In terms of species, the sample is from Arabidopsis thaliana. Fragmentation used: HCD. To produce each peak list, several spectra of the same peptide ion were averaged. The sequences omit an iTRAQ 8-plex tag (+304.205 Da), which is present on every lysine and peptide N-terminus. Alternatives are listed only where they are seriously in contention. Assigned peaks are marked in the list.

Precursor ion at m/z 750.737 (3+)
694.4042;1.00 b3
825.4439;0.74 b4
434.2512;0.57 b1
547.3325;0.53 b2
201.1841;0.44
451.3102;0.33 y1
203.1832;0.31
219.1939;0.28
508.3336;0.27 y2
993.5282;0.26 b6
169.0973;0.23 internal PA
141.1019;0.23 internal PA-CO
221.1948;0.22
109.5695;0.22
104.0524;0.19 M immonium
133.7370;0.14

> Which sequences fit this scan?
EIFMPALSSTMTEGK
Probability correct: 0.99